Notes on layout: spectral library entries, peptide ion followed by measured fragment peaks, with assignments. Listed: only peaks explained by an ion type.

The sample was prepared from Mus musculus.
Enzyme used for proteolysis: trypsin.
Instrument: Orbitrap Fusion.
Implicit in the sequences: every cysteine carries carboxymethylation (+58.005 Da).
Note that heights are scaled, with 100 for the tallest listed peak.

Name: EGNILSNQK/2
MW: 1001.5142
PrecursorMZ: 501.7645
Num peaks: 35
101.071 9 immonium Q
102.056 12 a1
129.103 28 y1-H2O
130.087 11 y1-NH3
147.113 14 y1
169.062 15 b2-H2O
172.073 4 int(GN)
173.129 4 int(LS-CO)
183.114 7 int(LS-H2O)
187.072 5 b2
200.140 12 int(NI-CO)
201.125 3 int(LS)
202.084 3 int(SN)
228.136 3 int(NI)
243.111 4 int(NQ)
257.162 6 y2-H2O
258.147 17 y2-NH3
275.173 11 y2
283.105 62 b3-H2O
301.116 25 b3
330.141 5 int(SNQ)
372.190 6 y3-NH3
386.207 6 a4
389.217 17 y3
396.190 17 b4-H2O
414.201 4 b4
443.227 3 int(LSNQ)
459.224 13 y4-NH3
476.249 87 y4
571.321 7 y5-H2O
572.309 12 y5-NH3
589.334 100 y5
702.419 16 y6
816.457 5 y7
873.487 4 y8
Certainty: 99%

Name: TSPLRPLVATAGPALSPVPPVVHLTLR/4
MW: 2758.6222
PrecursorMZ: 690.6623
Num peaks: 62
161.093 2 a2
169.097 7 int(PA)
169.133 6 int(PV-CO)
173.093 1 int(AT)
175.119 3 y1
183.150 2 int(PL-CO)
185.092 4 int(SP)
189.087 3 b2
197.129 4 int(PV)
201.123 2 int(LS)
211.144 2 int(PL)
226.119 5 int(AGP)
282.183 5 int(PAL)
284.163 2 int(SPV)
294.183 2 int(PVP)
310.213 2 int(PLV)
320.201 2 y5 2+
369.214 5 int(PALS)
381.209 1 b4-H2O
393.251 2 int(VPPV)
459.284 2 b9-H2O 2+
467.798 8 y8 2+
502.335 2 y4
509.810 3 b10-H2O 2+
516.325 100 y9 2+
518.813 2 b10 2+
532.661 3 y15 3+
532.996 3 y15 3+ M+1
545.328 4 b11-H2O 2+
555.327 3 b5
565.337 3 int(PALSPV)
573.844 3 b12-H2O 2+
582.843 2 b12 2+
583.342 2 b12 2+ M+1
614.384 4 y11 2+
622.366 3 y5-NH3
631.374 2 b13 2+
639.396 6 y5
657.903 9 y12 2+
666.888 3 b14 2+
676.450 2 int(PLRPLV)
738.467 4 y6
749.954 1 y14 2+
750.456 2 y14 2+ M+1
798.498 2 y15 2+
798.994 3 y15 2+ M+1
826.995 2 y16 2+
837.537 3 y7
864.536 5 b8
934.588 12 y8
935.583 14 b9
1018.617 3 b10-H2O
1031.643 44 y9
1036.620 5 b10
1079.670 3 a11
1107.645 12 b11
1130.717 3 y10
1146.662 1 b12-H2O
1164.683 27 b12
1227.767 15 y11
1314.796 7 y12
1332.762 2 b14
Certainty: 99%

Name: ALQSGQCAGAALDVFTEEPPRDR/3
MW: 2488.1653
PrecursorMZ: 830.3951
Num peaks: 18
157.134 19 a2
175.120 7 y1
185.130 18 b2
216.099 8 int(QS)
242.152 7 int(LQ)
313.189 14 b3
623.328 13 y5-NH3
640.361 12 y5
737.376 9 y12 2+
772.892 13 y13 2+
773.393 14 y13 2+ M+1
836.924 45 y15 2+
872.442 30 y16 2+
952.954 47 y17 2+
1016.984 14 y18 2+
1045.492 53 y19 2+
1089.009 100 y20 2+
1153.046 11 y21 2+
Certainty: 99%

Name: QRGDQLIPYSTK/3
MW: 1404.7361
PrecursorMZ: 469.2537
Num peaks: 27
129.103 39 y1-H2O
130.087 13 y1-NH3
136.076 23 immonium Y
147.114 24 y1
211.144 4 int(IP)
233.130 13 int(PY-CO)
248.163 8 y2
261.126 11 int(PY)
293.144 4 b5 2+
298.161 8 y5 2+
335.196 28 y3
348.159 10 int(PYS)
440.194 5 b4-NH3
449.208 6 int(PYST)
457.220 26 b4
498.263 15 y4
567.268 6 b5-H2O
568.254 9 b5-NH3
577.301 9 y5-H2O
585.280 68 b5
595.315 100 y5
670.370 44 a6
681.337 6 b6-NH3
698.366 93 b6
708.400 9 y6
783.458 7 a7
811.452 6 b7
Certainty: 99%

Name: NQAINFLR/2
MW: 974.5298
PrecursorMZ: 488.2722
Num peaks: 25
101.071 3 immonium Q
120.081 17 immonium F
158.093 3 y1-NH3
175.119 25 y1
225.099 2 b2-H2O
226.083 27 b2-NH3
228.135 4 int(IN)
243.110 31 b2
262.120 3 int(NF)
271.179 3 y2-NH3
288.205 7 y2
297.122 6 b3-NH3
299.173 4 int(AIN)
314.147 13 b3
375.205 4 int(INF)
418.247 4 y3-NH3
435.274 13 y3
532.292 8 y4-NH3
549.318 53 y4
645.378 3 y5-NH3
662.403 71 y5
716.413 4 y6-NH3
733.440 100 y6
801.426 2 b7
844.474 7 y7-NH3
Certainty: 99%